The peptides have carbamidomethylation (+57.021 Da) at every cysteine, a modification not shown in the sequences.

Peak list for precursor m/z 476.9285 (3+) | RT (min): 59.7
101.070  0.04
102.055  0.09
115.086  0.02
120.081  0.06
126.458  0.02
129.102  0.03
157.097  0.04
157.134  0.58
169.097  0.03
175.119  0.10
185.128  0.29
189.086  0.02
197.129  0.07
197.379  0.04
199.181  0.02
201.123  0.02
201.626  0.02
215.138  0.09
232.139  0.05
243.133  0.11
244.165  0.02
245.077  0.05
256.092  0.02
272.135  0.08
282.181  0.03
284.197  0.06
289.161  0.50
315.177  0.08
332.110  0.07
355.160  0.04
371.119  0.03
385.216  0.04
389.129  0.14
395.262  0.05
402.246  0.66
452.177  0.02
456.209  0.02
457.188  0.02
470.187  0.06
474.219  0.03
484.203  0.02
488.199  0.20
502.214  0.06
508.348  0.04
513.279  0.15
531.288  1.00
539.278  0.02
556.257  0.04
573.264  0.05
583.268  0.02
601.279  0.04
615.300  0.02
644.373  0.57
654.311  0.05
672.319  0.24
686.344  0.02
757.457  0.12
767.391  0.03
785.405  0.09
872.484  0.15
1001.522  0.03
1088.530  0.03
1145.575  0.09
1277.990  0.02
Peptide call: AIVGSEDIIEIGGR 0.99
Modifications: none
Elemental formula: C61H105N17O22
Theoretical neutral mass: 1427.7620 Da
Precursor mass error: +1.2 ppm
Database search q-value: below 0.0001
Precursor neutral mass: 1427.764 Da
Explained peaks: 102.055: immonium E | 129.102: int. VG-CO | 157.097: int. VG | 157.134: a2 | 175.119: y1 | 185.128: b2 | 201.626: y4++ | 215.138: int. IE-CO | 232.139: y2 | 243.133: int. IE | 245.077: int. ED | 272.135: y3-NH3 | 284.197: b3 | 289.161: y3 | 332.110: int. SED | 385.216: y4-NH3 | 389.129: int. GSED | 402.246: y4 | 513.279: y5-H2O | 531.288: y5 | 539.278: b6-H2O | 644.373: y6 | 654.311: b7-H2O | 672.319: b7 | 757.457: y7 | 767.391: b8-H2O | 785.405: b8 | 872.484: y8 | 1001.522: y9 | 1145.575: y11

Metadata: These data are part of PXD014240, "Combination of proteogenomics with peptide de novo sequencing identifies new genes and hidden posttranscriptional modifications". The sample derives from Sordaria macrospora. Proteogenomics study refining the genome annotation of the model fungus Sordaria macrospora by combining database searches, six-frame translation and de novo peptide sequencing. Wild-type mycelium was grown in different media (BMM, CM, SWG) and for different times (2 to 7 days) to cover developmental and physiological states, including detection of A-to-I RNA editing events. Sample conditions: strain: R19027 (wild type); genotype: wild type; genome: PRJNA391581; material: mycelium; time: 7 days; medium: BMM liquid medium; method: trypsin digestion, pH 8. The protein sample was treated with trypsin for digestion.